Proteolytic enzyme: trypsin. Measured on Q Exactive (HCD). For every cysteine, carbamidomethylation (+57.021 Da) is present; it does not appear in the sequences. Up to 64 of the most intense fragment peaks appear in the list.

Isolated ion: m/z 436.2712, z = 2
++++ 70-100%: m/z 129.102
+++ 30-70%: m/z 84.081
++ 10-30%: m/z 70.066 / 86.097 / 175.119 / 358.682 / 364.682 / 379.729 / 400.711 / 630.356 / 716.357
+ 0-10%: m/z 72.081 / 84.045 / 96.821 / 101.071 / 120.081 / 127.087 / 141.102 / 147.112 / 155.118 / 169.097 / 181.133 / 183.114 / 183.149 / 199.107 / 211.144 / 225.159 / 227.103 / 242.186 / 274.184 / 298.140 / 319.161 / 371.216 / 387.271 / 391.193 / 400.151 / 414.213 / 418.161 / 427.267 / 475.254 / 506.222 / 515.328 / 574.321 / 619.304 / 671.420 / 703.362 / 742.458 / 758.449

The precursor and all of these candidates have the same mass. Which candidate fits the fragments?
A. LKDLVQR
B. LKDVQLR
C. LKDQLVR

The peptide is LKDQLVR (C). The matched b and y ions number 6 for A, 6 for B and 8 for C.

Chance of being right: 99%
Identified fragments: 84.081 (K-NH3 immonium); 630.356 (y5); 86.097 (L/I immonium); 379.729 (y6²⁺); 175.119 (y1); 515.328 (y4); 72.081 (V immonium); 242.186 (b2); 371.216 (y6-NH3²⁺); 84.045 (Q-NH3 immonium); 758.449 (y6); 427.267 (parent-H2O²⁺); 101.071 (Q immonium); 274.184 (y2); 387.271 (y3); 225.159 (b2-NH3)